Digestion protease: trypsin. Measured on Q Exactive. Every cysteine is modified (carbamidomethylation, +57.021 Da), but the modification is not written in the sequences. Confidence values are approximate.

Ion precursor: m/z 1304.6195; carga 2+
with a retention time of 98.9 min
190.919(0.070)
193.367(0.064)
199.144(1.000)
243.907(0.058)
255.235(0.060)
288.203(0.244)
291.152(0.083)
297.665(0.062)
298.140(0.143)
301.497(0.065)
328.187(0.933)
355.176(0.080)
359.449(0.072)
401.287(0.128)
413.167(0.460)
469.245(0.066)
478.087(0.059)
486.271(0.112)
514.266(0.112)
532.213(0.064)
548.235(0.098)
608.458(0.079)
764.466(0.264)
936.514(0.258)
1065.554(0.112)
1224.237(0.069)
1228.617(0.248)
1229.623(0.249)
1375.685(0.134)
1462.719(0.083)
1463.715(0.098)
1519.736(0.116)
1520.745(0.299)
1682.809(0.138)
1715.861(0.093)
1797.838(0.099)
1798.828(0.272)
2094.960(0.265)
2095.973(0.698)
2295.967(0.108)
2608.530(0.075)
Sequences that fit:
1) VVEWPAEDYGSFYEGDSYIILR [0.99]
PTMs: none | Chemical formula: C122H170N26O38 | Calculated mass: 2607.2169 Da | Precursor mass error: +2.9 ppm | Matched intensity: 68% | Cleavages seen: 14 of 21
Assigned peaks:
190.919(0.070) none
193.367(0.064) none
199.144(1.000) b2
243.907(0.058) none
255.235(0.060) none
288.203(0.244) y2
291.152(0.083) none
297.665(0.062) none
298.140(0.143) internal PAE
301.497(0.065) none
328.187(0.933) b3
355.176(0.080) internal WPA
359.449(0.072) none
401.287(0.128) y3
413.167(0.460) internal PAED
469.245(0.066) none
478.087(0.059) none
486.271(0.112) a4
514.266(0.112) b4
532.213(0.064) none
548.235(0.098) none
608.458(0.079) none
764.466(0.264) y6
936.514(0.258) y8
1065.554(0.112) y9
1224.237(0.069) none
1228.617(0.248) y10
1229.623(0.249) y10 isotope
1375.685(0.134) y11
1462.719(0.083) y12
1463.715(0.098) y12 isotope
1519.736(0.116) y13
1520.745(0.299) none
1682.809(0.138) y14
1715.861(0.093) none
1797.838(0.099) y15
1798.828(0.272) none
2094.960(0.265) y18
2095.973(0.698) none
2295.967(0.108) none
2608.530(0.075) none